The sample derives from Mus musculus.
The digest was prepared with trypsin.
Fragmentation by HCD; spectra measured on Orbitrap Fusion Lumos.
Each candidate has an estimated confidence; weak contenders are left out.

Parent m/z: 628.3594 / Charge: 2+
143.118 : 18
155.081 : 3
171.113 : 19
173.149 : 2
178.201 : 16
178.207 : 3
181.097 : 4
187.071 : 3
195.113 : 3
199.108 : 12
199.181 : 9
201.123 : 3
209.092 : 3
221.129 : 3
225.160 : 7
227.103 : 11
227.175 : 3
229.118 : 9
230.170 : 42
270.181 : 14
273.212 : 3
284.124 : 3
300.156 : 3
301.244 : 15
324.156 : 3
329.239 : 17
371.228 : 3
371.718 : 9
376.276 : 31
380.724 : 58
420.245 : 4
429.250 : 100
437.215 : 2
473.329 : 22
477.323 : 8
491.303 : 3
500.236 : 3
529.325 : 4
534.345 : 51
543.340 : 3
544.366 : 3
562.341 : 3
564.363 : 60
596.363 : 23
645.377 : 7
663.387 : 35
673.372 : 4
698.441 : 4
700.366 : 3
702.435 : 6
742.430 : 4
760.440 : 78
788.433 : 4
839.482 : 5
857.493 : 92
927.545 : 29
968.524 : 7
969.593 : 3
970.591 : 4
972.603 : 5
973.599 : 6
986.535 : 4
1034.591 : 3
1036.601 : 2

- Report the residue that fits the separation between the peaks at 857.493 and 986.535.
  It works out to 129.042, which fits glutamate (E) (residue mass 129.043).

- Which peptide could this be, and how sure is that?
    GIVEPPEGTK[+229.1629], probability 0.99

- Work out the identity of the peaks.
  y1 (376.276), y2 (477.323), y3 (534.345), y4 (663.387), y5 (760.440), y5^2 (380.724), y6 (857.493), y6^2 (429.250), y7 (986.535), b2 (171.113), b3 (270.181), y4-18 (645.377), y5-18 (742.430), y5-18^2 (371.718), y6-18 (839.482), y6-18^2 (420.245), y7-18 (968.524), a2 (143.118), int(EG) (187.071), int(PP) (195.113), int(EP-28) (199.108), int(VE-28) (201.123), int(EP-18) (209.092), int(EP) (227.103), int(VE) (229.118), int(PEG) (284.124), int(EPP) (324.156), intact tag (230.170)

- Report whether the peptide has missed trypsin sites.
  Zero.